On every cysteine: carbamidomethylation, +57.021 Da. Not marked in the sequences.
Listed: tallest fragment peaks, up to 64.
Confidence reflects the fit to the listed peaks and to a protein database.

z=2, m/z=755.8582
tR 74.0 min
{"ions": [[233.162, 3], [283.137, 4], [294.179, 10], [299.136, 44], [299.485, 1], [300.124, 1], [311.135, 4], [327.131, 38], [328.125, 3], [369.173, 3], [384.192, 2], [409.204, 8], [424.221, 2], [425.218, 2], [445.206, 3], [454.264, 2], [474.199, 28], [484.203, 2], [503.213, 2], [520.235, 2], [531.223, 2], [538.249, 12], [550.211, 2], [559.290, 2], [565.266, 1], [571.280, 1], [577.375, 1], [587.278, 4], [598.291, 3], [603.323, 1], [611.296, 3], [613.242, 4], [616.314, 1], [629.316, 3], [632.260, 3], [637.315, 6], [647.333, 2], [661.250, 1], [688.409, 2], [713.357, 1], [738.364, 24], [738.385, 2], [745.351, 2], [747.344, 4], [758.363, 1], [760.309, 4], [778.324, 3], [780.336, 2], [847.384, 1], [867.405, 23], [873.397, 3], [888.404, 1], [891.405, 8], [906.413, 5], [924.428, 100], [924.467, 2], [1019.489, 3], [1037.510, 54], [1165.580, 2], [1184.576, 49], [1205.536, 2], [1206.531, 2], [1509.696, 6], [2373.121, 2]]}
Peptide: YYFIGETVEDFK 99%
Chemical formula: C73H99N13O22
Precursor mass error: -0.6 ppm
Intensity explained: 80%
Cleavages seen: 9 of 11
Precursor neutral mass: 1509.702 Da
Residues whose order the peaks leave open: F11-K12
Peak assignments: 294.179 y2, 299.136 a2, 311.135 internal YF, 327.131 b2, 409.204 y3, 424.221 internal YFI, 474.199 b3, 520.235 y4-H2O, 538.249 y4, 559.290 a4, 587.278 b4, 637.315 y5, 738.364 y6, 747.344 p-NH3 2+, 867.405 y7, 906.413 y8-H2O, 924.428 y8, 1019.489 y9-H2O, 1037.510 y9, 1184.576 y10

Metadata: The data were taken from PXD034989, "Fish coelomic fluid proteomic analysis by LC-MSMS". Enzymatic digestion was performed using trypsin. Source instrument: timsTOF Pro.